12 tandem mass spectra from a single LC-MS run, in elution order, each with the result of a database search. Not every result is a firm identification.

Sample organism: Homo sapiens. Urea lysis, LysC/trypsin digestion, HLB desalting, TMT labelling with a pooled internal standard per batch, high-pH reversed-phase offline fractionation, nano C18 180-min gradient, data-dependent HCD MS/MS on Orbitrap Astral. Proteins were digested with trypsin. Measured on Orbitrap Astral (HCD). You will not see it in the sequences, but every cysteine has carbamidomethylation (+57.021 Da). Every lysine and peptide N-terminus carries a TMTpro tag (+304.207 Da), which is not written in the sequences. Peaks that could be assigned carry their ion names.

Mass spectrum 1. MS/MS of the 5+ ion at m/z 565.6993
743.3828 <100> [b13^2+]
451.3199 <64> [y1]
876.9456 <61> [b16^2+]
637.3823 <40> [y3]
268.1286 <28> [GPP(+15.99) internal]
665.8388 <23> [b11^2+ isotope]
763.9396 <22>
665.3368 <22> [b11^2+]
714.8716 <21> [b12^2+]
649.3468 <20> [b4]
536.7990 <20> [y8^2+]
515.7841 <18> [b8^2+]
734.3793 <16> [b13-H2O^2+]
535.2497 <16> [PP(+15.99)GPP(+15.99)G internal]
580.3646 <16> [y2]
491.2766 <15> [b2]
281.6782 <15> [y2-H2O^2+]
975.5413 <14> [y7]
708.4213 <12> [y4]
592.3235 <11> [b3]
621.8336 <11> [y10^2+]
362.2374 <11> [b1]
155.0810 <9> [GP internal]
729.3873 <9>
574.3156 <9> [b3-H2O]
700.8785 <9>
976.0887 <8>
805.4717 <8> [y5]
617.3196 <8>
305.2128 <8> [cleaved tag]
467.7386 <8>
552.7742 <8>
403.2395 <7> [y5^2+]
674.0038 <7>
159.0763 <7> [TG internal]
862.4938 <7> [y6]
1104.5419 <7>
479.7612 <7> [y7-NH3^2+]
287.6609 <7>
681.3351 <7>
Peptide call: GETGPAGRP(+15.99)GEVGPP(+15.99)GPP(+15.99)GPAGEK
Confidence in the match: 70%

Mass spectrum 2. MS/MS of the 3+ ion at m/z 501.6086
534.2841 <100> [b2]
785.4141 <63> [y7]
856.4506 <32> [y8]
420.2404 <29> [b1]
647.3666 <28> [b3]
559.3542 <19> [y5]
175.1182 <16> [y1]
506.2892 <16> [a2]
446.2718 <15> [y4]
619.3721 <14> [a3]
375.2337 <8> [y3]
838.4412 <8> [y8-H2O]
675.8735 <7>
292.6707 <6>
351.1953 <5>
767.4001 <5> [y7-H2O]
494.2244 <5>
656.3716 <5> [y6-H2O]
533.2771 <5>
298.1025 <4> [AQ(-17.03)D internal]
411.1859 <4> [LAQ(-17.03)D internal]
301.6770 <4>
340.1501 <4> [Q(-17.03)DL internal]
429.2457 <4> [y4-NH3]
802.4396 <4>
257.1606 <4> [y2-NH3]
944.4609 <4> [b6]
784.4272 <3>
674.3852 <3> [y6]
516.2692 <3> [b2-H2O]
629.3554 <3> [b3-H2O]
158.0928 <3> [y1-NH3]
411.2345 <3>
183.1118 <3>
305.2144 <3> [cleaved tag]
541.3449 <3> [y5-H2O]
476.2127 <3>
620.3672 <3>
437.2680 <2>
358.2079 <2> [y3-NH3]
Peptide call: DNLAQ(-17.03)DLATVR
Confidence in the match: 25%

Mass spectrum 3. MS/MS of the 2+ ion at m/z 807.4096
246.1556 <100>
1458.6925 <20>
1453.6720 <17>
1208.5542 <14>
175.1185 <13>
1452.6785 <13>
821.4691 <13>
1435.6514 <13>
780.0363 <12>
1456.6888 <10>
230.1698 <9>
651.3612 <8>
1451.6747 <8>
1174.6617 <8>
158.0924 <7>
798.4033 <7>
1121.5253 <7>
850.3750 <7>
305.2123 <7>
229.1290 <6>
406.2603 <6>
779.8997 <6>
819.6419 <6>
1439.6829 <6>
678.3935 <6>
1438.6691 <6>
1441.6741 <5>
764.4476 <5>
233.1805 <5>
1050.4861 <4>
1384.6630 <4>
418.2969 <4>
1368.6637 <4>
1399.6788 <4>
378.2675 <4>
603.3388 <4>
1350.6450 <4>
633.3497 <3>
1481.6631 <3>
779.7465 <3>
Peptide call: not identified

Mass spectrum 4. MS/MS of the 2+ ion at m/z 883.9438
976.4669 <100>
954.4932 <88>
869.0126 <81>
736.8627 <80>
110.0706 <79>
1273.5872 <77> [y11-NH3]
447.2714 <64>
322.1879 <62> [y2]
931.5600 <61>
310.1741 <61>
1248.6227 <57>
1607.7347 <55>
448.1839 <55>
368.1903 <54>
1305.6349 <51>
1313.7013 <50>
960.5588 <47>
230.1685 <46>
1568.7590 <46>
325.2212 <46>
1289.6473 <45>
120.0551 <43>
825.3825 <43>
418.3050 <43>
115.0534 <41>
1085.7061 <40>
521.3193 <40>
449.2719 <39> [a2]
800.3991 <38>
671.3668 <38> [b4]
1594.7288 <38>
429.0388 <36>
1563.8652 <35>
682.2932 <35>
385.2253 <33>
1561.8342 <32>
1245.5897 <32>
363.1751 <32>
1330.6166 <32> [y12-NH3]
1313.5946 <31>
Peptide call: DGPPLRGSN(+0.98)MDFR
Confidence in the match: 25%

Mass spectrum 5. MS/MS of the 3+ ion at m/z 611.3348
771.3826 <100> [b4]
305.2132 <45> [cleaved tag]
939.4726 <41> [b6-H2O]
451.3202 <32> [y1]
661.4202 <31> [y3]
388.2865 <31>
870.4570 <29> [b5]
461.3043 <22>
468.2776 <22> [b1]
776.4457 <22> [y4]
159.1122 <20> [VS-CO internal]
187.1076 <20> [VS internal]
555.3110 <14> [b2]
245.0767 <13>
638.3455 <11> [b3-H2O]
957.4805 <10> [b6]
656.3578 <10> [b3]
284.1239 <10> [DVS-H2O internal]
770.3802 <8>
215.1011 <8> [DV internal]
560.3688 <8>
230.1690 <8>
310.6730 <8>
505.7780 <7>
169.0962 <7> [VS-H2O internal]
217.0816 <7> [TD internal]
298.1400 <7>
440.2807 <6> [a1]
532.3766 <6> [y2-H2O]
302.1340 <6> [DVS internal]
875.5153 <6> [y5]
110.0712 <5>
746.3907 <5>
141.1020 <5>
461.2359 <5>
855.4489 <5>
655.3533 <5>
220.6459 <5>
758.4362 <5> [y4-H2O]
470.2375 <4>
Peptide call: YSTDVSVDE(-18.01)VK
Confidence in the match: 60%
Could also be: YSTDVSVD(-18.01)EVK - 10%
The site of the modification is ambiguous.

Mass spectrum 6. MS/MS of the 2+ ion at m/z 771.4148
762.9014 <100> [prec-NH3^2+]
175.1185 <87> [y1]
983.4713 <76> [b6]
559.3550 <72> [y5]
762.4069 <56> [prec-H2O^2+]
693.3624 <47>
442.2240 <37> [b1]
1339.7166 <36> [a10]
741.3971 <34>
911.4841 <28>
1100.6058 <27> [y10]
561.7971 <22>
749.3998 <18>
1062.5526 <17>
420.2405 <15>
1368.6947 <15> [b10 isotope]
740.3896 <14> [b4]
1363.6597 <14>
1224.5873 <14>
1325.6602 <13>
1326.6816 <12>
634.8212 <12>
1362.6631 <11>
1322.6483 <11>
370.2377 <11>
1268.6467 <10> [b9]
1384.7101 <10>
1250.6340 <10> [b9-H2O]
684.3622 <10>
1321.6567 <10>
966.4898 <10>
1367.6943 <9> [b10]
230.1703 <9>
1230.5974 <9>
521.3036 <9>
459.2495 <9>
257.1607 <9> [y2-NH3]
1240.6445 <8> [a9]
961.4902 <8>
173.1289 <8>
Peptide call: DNLAQDLATVR + a sodium ion in place of a proton (+21.982 Da) (site open)
Confidence in the match: 90%

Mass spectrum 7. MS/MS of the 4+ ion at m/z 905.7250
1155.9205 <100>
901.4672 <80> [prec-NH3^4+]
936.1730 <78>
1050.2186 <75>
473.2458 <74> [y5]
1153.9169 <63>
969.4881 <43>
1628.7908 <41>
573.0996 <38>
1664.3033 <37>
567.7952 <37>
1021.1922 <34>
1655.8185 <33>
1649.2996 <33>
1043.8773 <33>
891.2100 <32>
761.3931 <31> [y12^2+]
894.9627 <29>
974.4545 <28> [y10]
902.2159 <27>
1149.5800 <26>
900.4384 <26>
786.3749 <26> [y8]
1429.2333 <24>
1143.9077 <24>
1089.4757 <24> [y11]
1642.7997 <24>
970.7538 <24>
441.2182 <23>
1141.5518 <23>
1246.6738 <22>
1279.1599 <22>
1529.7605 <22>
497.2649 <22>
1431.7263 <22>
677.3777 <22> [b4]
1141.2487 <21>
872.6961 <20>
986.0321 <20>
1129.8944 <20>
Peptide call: EAATLEVERPLPMEVEKN(+0.98)STPSEPGSGR
Confidence in the match: 60%

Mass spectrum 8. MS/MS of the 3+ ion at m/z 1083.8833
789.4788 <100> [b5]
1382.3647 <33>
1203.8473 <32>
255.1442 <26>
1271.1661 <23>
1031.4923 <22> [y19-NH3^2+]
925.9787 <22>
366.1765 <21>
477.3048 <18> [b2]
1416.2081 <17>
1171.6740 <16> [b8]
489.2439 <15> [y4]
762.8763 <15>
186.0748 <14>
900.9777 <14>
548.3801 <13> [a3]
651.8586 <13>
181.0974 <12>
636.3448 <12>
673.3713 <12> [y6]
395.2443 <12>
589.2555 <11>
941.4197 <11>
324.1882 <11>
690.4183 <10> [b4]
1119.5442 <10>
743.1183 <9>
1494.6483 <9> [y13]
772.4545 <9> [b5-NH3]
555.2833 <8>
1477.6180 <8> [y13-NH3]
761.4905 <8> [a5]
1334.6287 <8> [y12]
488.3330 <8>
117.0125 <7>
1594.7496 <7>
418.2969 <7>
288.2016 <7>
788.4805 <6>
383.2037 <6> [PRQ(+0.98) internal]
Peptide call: TAVNVPRQ(+0.98)PTVTSVCSETSQELAEGQR
Confidence in the match: 85%
Bond coverage: 8 of 26

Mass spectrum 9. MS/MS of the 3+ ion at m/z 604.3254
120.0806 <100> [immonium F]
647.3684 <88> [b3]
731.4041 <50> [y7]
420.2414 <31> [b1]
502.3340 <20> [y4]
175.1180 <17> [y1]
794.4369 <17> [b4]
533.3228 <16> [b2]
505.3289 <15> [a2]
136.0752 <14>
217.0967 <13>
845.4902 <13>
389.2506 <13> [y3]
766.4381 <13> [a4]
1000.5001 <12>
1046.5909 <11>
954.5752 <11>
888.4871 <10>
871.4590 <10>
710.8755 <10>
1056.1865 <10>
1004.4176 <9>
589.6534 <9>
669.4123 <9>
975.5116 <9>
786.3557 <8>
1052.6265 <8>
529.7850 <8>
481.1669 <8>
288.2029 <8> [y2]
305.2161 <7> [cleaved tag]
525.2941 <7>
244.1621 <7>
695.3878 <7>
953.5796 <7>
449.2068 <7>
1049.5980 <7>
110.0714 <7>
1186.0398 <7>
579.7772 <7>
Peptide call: DLNFERGGDITLR selected as M+1
Confidence in the match: 90%
Bond coverage: 9 of 12

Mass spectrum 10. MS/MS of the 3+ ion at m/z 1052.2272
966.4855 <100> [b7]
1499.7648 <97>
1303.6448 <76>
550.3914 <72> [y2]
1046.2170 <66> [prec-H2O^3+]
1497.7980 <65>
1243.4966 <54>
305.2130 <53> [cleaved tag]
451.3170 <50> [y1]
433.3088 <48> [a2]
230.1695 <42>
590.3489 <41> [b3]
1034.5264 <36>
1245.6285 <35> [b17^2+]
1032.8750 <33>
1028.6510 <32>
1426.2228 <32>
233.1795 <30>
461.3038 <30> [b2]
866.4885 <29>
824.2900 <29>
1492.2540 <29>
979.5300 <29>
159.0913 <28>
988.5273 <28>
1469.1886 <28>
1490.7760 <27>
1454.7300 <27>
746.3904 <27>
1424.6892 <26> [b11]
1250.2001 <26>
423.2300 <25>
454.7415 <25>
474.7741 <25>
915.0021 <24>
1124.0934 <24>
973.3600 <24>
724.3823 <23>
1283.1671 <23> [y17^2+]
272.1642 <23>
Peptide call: GVEGGFDLSEEKFELDEDVK
Confidence in the match: 80%

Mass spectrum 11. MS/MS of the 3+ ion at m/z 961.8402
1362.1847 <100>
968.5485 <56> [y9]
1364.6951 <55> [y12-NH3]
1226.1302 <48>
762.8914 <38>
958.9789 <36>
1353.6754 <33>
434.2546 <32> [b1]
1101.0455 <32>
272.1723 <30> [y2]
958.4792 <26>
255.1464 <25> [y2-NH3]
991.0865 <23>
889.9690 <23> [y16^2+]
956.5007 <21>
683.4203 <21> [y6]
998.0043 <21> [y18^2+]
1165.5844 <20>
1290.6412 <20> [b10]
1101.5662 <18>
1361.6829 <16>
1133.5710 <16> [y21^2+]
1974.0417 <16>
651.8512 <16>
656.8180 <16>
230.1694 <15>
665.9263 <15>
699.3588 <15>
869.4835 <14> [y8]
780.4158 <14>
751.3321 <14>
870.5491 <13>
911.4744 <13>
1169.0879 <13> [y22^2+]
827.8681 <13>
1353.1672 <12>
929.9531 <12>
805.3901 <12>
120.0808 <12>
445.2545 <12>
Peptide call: EIAVGDSEGQIVIYDVGEQIAVPR with a sodium ion in place of a proton (+21.982 Da); the site is not settled
Confidence in the match: 40%

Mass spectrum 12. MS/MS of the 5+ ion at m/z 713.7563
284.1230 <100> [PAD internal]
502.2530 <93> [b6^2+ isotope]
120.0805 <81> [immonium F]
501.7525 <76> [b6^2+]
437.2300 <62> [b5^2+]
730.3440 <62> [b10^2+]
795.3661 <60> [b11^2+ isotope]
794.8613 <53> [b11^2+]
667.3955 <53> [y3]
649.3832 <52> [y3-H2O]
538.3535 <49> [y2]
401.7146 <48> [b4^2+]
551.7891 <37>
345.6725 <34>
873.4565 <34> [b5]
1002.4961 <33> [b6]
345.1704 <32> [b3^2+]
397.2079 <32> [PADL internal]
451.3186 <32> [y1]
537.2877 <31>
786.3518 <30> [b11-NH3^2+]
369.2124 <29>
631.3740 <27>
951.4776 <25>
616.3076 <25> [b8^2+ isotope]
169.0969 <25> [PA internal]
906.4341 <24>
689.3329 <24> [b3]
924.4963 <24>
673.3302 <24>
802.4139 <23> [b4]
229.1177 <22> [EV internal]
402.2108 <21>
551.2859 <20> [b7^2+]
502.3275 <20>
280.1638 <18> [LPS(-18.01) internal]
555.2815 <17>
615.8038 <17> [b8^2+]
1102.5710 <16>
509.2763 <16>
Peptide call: SHCIAEVENDEMPADLPS(-18.01)LAADFVESK
Confidence in the match: 10%
Could also be: SHCIAEVENDEMPADLPSLAADFVE(-18.01)SK - 10%; SHCIAEVENDEMPADLPSLAAD(-18.01)FVESK - 5%; SHCIAEVENDEMPAD(-18.01)LPSLAADFVESK - 5%
The site of the modification is ambiguous.